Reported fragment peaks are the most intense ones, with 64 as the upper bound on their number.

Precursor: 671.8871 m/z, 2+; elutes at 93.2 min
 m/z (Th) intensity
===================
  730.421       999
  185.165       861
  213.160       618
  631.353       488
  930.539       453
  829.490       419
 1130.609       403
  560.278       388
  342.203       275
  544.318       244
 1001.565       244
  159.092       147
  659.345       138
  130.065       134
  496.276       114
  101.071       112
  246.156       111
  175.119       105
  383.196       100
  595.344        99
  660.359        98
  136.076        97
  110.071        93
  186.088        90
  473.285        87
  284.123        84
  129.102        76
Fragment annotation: y1 at 175.119, y5 at 473.285, y6 at 544.318, y7 at 631.353, y8 at 730.421, y9 at 829.490, y10 at 930.539, y12 at 1130.609, b2 at 213.160, b3 at 342.203, b5-H2O at 496.276, b6-H2O at 595.344, a2 at 185.165, internal GAG at 186.088
Best hit: VLEATVVSAGAGLR
Probability: 0.99
PTMs: none | Protein: 10 kDa heat shock protein, mitochondrial (CELE_Y22D7AL.10, Q965Q1) | Protein positions: 48-61 | Taxon: Caenorhabditis elegans | Precursor neutral mass: 1341.760 Da | Order taken from the database: V1-L2, G10-L13

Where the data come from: organism=Caenorhabditis elegans. Conditions of this sample: material: whole animals, neuronal proteins labelled by TurboID; genotype: pkc-1(nj3) loss of function; pan-neuronal TurboID; time: young adult; extract: streptavidin-enriched proteins, total peptides. The sample was digested using trypsin. Note that the data were acquired on Q Exactive HF with HCD fragmentation.